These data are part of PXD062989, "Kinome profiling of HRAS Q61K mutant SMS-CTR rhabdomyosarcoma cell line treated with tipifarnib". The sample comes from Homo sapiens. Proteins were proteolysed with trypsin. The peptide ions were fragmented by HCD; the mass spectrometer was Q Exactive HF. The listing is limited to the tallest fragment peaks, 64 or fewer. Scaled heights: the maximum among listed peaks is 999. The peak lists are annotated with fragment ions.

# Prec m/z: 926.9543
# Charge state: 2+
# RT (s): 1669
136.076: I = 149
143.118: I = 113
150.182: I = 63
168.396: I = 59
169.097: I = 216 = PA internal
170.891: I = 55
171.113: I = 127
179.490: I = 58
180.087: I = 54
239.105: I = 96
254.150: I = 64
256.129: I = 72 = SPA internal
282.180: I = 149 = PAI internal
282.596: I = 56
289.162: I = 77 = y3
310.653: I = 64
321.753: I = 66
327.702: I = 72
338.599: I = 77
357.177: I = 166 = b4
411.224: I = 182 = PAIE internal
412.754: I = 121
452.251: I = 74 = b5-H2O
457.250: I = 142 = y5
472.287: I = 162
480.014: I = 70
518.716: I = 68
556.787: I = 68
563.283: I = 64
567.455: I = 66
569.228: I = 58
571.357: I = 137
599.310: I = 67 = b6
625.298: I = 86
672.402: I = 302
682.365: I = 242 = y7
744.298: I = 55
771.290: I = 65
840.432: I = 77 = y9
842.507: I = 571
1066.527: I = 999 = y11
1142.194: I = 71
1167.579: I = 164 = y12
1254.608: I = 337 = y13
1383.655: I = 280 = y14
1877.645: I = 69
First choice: TSPAIESTPEGTPQPAGGR - 99%
Elemental formula: C77H125N23O30 | Calculated monoisotopic mass: 1851.8963 Da | Precursor mass error: -1.2 ppm | Share of listed intensity explained: 50% | Bond coverage: 9 of 18 | Order not fixed by the main ion series: T1-A4, P9-E10, G11-T12, P13-Q14, P15-A16, G17-R19